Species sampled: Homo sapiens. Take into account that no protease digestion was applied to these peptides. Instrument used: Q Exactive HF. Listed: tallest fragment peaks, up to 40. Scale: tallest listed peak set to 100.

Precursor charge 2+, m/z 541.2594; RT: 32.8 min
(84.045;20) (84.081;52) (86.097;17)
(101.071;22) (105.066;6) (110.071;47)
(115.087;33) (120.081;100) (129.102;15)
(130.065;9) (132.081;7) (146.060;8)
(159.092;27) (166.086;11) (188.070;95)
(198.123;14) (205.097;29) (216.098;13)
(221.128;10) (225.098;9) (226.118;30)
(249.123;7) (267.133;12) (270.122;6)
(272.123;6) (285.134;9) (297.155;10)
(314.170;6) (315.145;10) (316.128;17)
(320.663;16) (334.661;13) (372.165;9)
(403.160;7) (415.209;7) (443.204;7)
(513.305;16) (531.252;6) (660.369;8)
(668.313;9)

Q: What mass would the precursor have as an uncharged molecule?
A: (m/z − 1.00728) × 2 = 1080.504 Da.

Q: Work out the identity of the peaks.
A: 166.086 y1; 267.133 y2; 226.118 b2; 297.155 b3; 531.252 b5; 668.313 b6; 334.661 b6^2; 249.123 y2-H2O; 198.123 a2; 372.165 int(FSH); 443.204 int(AFSH); 84.045 imm(Q-NH3); 101.071 imm(Q); 110.071 imm(H); 120.081 imm(F)

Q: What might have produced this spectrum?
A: PQAFSHFTF
Probability correct: 99%

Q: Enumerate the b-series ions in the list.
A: b2, b3, b5 and b6.

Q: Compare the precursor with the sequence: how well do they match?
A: The theoretical m/z is 541.2587, which gives an error of +1.3 ppm.

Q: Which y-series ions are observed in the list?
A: y1 and y2.

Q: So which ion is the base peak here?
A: That peak, m/z 120.081, is imm(F): the immonium ion of phenylalanine.